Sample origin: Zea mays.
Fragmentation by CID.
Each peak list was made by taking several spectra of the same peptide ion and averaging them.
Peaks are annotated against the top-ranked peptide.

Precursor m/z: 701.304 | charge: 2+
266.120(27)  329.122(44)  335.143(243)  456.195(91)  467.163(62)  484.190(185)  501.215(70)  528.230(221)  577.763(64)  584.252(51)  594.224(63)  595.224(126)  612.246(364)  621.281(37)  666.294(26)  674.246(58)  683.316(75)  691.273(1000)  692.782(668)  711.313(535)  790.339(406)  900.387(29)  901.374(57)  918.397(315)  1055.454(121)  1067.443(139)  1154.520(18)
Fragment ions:
- y2 +C[+57.0215]R, 335.143
- y5 +SGD, 594.224
- y6 +P, 691.273
- y7 +V, 790.339
- y8 +Q, 918.397
- y9 +H, 1055.454
- y9++, 528.230
- y10 +V, 1154.520
- y10++, 577.763
- y11++ +S, 621.281
- b4, 484.190
- b5 +Q, 612.246
- b6 +V, 711.313
- b10, 1067.443
- y6-NH3, 674.246
- y8-H2O, 900.387
- y8-NH3, 901.374
- b3-H2O, 329.122
- b5-NH3, 595.224
- a4, 456.195
- a5, 584.252
- a6, 683.316
- precursor-NH3++, 692.782
- internal-HQ, 266.120
Candidate sequences:
* C[+57.0215]SVHQVPSGDC[+57.0215]R [99%]
PTMs: carbamidomethylation on C1 and carbamidomethylation on C11
Formula: C54H88N20O20S2
Matched intensity: 97%
Bond coverage: 8 of 11
Order taken from the database: S8-D10, C11-R12